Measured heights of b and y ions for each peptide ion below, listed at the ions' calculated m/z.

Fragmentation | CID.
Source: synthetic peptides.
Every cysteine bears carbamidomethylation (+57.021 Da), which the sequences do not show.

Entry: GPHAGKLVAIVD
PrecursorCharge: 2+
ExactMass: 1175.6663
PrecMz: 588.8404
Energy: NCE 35
mz: [233.113,292.140,331.193,346.197,363.178,379.245,380.727,407.755,416.245,417.234,420.199,443.274,472.787,511.803,516.303,522.322,548.294,560.330,629.387,661.378,757.482,760.446,814.503,831.484,885.540,944.568,1022.599,1043.636,1119.652]
intensity: [84,25,6,27,39,7,28,7,76,28,12,20,591,508,23,999,29,395,10,42,13,179,84,108,59,237,20,11,1]
ion: ["y2","b3","b7^2","y3","b4","y7^2","b8^2","y8^2","b9^2","y4","b5","y9^2","b10^2","y10^2","y5","b11^2","b6","y11^2","y6","b7","y7","b8","y8","b9","y9","b10","y10","b11","y11"]

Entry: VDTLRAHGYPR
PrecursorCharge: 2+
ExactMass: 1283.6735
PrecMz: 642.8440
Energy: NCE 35
mz: [215.103,272.172,293.171,315.161,316.150,350.680,397.219,425.730,428.730,429.234,435.235,485.272,492.257,507.262,535.796,555.788,585.336,593.310,629.315,656.373,700.353,793.432,850.453,856.454,969.538,1013.516,1070.585,1110.569]
intensity: [4,19,1,1,5,2,2,6,14,8,8,17,32,16,999,20,33,12,35,6,59,20,14,3,3,59,1,16]
ion: ["b2","y2","b5^2","y5^2","b3","y6^2","b7^2","b8^2","y7^2","b4","y3","y8^2","y4","b9^2","y9^2","b10^2","b5","y10^2","y5","b6","y6","b7","b8","y7","y8","b9","y9","b10"]

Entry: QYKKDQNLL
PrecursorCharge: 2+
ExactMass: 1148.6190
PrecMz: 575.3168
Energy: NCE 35
mz: [245.186,292.129,332.177,359.229,365.708,396.206,420.224,429.756,453.227,487.287,509.769,511.287,548.319,602.314,663.346,730.409,791.405,858.504,905.448,1018.532,1021.568]
intensity: [142,80,23,73,9,5,35,122,61,999,693,213,178,74,151,319,74,335,12,4,22]
ion: ["y2","b2","b5^2","y3","y6^2","b6^2","b3","y7^2","b7^2","y4","b8^2","y8^2","b4","y5","b5","y6","b6","y7","b7","b8","y8"]

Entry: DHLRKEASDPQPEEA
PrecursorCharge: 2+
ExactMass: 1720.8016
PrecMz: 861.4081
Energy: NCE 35
mz: [253.093,348.140,366.177,445.193,469.246,522.278,526.760,573.251,575.286,600.773,639.315,650.373,670.304,735.365,752.363,779.416,785.331,803.895,816.884,850.453,872.363,937.485,943.400,1052.512,1072.443,1149.565,1200.538,1277.623,1356.639,1374.676,1469.723,1606.782]
intensity: [4,7,6,378,4,16,1,7,8,3,61,34,647,24,109,42,29,503,208,31,3,152,27,999,9,9,13,190,6,1,5,1]
ion: ["b2","y3","b3","y4","b8^2","b4","b9^2","y5","b10^2","y11^2","b11^2","b5","y6","y13^2","b13^2","b6","y7","y14^2","b14^2","b7","y8","b8","y9","b9","y10","b10","y11","b11","y12","b12","y13","y14"]

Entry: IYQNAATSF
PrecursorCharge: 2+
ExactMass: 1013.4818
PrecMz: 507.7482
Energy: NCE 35
mz: [166.086,253.118,277.155,354.166,405.213,425.203,496.240,519.256,590.293,610.283,661.330,738.342,762.378,849.410,901.405]
intensity: [250,133,76,664,58,473,174,39,379,68,999,24,116,244,2]
ion: ["y1","y2","b2","y3","b3","y4","y5","b4","b5","y6","b6","y7","b7","b8","y8"]

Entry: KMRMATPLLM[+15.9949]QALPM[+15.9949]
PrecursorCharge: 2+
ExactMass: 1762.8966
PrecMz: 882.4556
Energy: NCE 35
mz: [260.143,263.106,376.190,416.244,447.227,465.257,547.284,575.286,595.316,618.321,659.346,694.864,719.369,722.321,751.406,752.888,799.933,816.422,818.408,835.405,929.506,948.489,1042.590,1045.542,1146.590,1189.625,1217.627,1317.684,1348.667,1388.721,1501.805,1504.768,1598.858,1635.809]
intensity: [3,214,51,14,10,5,31,27,11,96,24,162,360,32,999,38,228,49,384,26,68,5,165,164,33,92,5,39,5,231,921,22,3,4]
ion: ["b2","y2","y3","b3","y4","b8^2","b4","y5","b10^2","b5","b11^2","b12^2","b6","y6","b13^2","y13^2","b14^2","b7","y14^2","y7","b8","y8","b9","y9","y10","b10","y11","b11","y12","b12","b13","y13","b14","y14"]